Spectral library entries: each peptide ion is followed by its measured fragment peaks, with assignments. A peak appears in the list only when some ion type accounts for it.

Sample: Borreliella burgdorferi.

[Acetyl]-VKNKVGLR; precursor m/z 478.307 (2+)
84.081[38] Imm-K-NH3, 86.097[58] Imm-L/I, 112.087[12] Imm-R-NH3
158.092[3] y1-NH3, 175.119[76] y1, 242.187[100] a2
270.182[30] b2, 288.203[12] y2, 343.720[7] y6(2+)
469.795[6] parent-NH3(2+), 512.316[14] b4, 611.389[10] b5
669.405[59] y6-NH3, 686.432[68] y6, 753.498[4] a7
781.494[16] b7
Estimated confidence: 99%

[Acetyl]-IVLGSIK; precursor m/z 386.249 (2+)
72.081[16] Imm-V, 84.081[16] Imm-K-NH3, 86.097[100] Imm-L/I
101.108[1] Imm-K, 129.103[41] y1-H2O, 130.087[12] y1-NH3
147.113[19] y1, 227.176[2] a2, 240.135[7] internal-LGS-H2O
242.187[10] y2-H2O, 258.146[6] internal-LGS, 260.198[14] y2
347.230[3] y3, 371.230[24] internal-LGSI, 404.252[11] y4
499.326[4] y5-H2O, 517.336[28] y5
Estimated confidence: 90%